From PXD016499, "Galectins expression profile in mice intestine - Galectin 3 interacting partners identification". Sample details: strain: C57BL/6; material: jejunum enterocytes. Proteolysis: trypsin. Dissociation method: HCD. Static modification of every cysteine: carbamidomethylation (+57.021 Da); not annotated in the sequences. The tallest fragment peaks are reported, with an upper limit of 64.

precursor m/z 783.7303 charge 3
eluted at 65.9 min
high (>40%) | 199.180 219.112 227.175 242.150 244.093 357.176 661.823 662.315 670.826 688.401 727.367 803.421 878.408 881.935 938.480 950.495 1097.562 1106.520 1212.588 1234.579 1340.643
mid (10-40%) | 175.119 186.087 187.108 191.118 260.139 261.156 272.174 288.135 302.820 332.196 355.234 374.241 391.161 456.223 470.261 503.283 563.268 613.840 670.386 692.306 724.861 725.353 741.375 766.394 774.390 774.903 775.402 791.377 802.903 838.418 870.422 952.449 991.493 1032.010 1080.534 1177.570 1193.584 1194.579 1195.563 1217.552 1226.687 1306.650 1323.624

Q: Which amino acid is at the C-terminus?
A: Arginine, symbol R.

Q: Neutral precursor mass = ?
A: Evaluating 3 × (m/z − 1.00728) gives 2348.169 Da.

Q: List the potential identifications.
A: SVTWISAGVAEAGHLEGHCLVR, probability 99%

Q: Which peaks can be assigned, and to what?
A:
y1+	175.119
y6+	741.375
y7+	870.422
y10+	1177.570
y13++	724.861
y14++	774.390
y15++	802.903
y16++	838.418
y17++	881.935
y18++	938.480
b2+	187.108
b4-H2O+	456.223
b7-H2O+	727.367

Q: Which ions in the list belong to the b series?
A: b2.

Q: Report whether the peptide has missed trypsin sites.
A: It has none.